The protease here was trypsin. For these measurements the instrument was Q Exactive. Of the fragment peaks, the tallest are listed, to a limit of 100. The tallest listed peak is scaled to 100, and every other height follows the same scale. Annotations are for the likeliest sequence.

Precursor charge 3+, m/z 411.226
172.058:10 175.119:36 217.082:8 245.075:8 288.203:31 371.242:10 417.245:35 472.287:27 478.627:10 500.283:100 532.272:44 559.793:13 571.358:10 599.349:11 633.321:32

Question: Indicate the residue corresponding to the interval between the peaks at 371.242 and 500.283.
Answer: The gap comes to 129.041. The residue that fits is glutamate (E), residue mass 129.043.

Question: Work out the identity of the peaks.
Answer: 175.119 = y1 +R, 288.203 = y2 +L, 417.245 = y3 +E, 532.272 = y4 +D, 633.321 = y5 +T, 371.242 = b3 +RIT, 500.283 = b4 +E, 599.349 = b5 +V, 472.287 = a4, 571.358 = a5, 217.082 = internal TD, 245.075 = internal DE

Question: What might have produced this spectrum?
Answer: RITEVTDELR
Confidence in the match: 0.99

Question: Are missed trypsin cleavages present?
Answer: It contains 1, located after R1.

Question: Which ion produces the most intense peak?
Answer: m/z 500.283 represents b4, namely the first 4 residues (RITE), charge 1+.

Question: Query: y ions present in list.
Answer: y1, y2, y3, y4 and y5.

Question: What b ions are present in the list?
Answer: b3, b4 and b5.